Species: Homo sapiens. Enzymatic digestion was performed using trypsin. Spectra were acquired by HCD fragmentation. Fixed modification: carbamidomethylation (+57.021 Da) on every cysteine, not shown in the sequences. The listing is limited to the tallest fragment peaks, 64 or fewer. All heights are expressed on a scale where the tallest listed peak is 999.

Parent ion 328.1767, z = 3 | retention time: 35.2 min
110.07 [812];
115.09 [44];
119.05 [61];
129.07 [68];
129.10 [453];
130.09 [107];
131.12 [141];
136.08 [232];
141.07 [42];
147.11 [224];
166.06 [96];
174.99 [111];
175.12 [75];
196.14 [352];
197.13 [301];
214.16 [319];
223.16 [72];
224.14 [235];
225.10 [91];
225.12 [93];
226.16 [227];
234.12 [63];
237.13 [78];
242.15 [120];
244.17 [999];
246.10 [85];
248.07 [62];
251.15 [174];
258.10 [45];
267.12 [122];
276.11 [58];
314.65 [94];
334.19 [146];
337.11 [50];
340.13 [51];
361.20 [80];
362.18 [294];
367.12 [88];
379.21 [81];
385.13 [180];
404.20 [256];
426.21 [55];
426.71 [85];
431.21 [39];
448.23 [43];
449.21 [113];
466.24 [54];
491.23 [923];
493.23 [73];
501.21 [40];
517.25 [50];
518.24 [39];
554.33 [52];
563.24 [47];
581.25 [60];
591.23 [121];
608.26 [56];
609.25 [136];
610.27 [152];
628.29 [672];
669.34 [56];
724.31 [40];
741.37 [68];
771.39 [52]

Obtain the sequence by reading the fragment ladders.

The 3+ precursor ion, m/z 328.1767, has neutral mass 981.508 Da.

y series, read from the C-terminus, beginning at water plus a proton (19.018):
y1 147.11: +128.09 = K
y2 244.17: +97.06 = P
y3 404.20: +160.03 = C(+57.02)
y4 491.23: +87.03 = S
y5 628.29: +137.06 = H
y6 741.37: +113.08 = L/I
From the end of the y ladder to the whole peptide (MH+): 241.15 = possibly L/I + Q

These steps get as far as <241.15>LHSCPK, leaving the gaps open. Any L could be I.

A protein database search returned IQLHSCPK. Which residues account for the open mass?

IQ weighs 241.143, for the gap of 241.15.
Total: 981.507 Da calculated, 981.508 Da from the precursor.

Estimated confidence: almost certain
Ions assigned: 110.07 is immonium H | 129.10 is y1-H2O+ | 130.09 is y1-NH3+ | 147.11 is y1+ | 214.16 is a2+ | 223.16 is internal LH-CO | 224.14 is b2-H2O+ | 225.10 is internal HS | 225.12 is b2-NH3+ | 226.16 is y2-H2O+ | 242.15 is b2+ | 244.17 is y2+ | 248.07 is internal SC | 251.15 is internal LH | 314.65 is y5++ | 362.18 is y6-H2O++ | 367.12 is internal HSC-H2O | 379.21 is internal QLH | 385.13 is internal HSC | 404.20 is y3+ | 426.21 is y7-H2O++ | 426.71 is y7-NH3++ | 466.24 is internal QLHS | 491.23 is y4+ | 610.27 is y5-H2O+ | 628.29 is y5+ | 741.37 is y6+